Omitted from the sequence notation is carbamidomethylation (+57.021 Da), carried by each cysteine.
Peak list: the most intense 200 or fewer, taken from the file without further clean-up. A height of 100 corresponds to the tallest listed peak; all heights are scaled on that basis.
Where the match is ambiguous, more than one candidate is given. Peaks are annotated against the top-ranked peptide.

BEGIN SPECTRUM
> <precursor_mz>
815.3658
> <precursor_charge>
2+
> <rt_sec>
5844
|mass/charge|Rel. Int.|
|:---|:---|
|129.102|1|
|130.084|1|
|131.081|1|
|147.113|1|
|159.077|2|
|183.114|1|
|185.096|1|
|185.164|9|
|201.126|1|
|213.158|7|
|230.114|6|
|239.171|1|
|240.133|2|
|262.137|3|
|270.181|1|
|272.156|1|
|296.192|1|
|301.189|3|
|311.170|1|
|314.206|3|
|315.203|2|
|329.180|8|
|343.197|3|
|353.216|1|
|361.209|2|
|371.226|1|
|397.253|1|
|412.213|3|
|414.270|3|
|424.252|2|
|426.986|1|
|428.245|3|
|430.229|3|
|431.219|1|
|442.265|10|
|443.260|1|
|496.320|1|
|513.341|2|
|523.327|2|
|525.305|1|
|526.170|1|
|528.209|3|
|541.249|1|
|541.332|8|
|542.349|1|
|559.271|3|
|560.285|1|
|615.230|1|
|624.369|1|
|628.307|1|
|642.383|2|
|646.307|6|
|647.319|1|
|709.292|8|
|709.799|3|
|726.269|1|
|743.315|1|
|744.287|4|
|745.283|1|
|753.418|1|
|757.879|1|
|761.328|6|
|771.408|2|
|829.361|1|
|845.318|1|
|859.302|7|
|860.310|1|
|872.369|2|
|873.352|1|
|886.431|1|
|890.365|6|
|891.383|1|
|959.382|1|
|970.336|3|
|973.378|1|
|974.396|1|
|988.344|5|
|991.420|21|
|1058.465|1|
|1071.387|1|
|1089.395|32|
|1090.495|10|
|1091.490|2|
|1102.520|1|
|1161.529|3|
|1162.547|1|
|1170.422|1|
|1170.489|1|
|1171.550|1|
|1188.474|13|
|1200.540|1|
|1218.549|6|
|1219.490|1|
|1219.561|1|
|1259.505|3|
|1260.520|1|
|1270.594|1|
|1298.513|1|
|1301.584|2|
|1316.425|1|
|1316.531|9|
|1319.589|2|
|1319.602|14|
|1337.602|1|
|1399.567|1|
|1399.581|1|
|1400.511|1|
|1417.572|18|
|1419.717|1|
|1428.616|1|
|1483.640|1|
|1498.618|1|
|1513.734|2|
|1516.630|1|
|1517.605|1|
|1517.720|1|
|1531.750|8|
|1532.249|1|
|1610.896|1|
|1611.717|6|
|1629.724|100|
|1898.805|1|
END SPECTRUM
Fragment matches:
ion	m/z
y1-H2O	129.102
y1-NH3	130.084
internal TG-CO	131.081
y1	147.113
internal TG	159.077
a2	185.164
b2	213.158
internal TGA	230.114
y2	262.137
b3-H2O	296.192
b3	314.206
internal VTGA	329.180
y3-H2O	343.197
b4-H2O	353.216
y3	361.209
b4	371.226
a5	414.270
b5-H2O	424.252
y4-H3PO4	430.229
b5	442.265
a6	513.341
b6-H2O	523.327
y4	528.209
b6	541.332
y5-H3PO4	559.271
b7-H2O	624.369
b7	642.383
y6-H3PO4	646.307
y13²⁺	709.292
y13²⁺ M+1	709.799
y6-H2O	726.269
y6	744.287
y6 M+1	745.283
b8-H2O	753.418
y7-H3PO4	761.328
y7	859.302
y7 M+1	860.310
y8-H3PO4	890.365
y8-H2O	970.336
y8	988.344
y9-H3PO4	991.420
y9-H2O	1071.387
y9	1089.395
y10-H3PO4	1090.495
y10-H3PO4 M+1	1091.490
b11	1102.520
y11-H3PO4	1161.529
b12-H3PO4	1171.550
y10	1188.474
y12-H3PO4	1218.549
y12-H3PO4 M+1	1219.561
y11	1259.505
b13-H3PO4	1270.594
y12-H2O	1298.513
y12	1316.531
y13-H3PO4	1319.602
y13-H2O	1399.567
y13	1417.572
b14	1483.640
y14-H2O	1498.618
y14	1516.630
p	1629.724
Candidates, best first:
#1 IVTGAVTEDSES(+79.97)VDK (prob. 0.98)
Elemental formula: C64H109N16O31P
Monoisotopic mass: 1628.7182 Da
Precursor error: -0.7 ppm
Share of listed intensity explained: 85%
Cleavages seen: 13 of 14
Measured neutral mass: 1628.717 Da
Order not shown by the fragments: S10-E11

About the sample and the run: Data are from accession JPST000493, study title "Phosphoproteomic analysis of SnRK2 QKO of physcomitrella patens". The study looks for phosphoproteins that act downstream of SnRK2 protein kinases in abscisic acid (ABA) signalling in the moss Physcomitrella patens. Phosphoproteomes of a SnRK2 quadruple knockout mutant were measured by label-free LC-MS/MS, presumably alongside wild type. Experimental condition: organism: Physcomitrella patens. Proteins were proteolysed with trypsin. Instrument: TripleTOF 5600.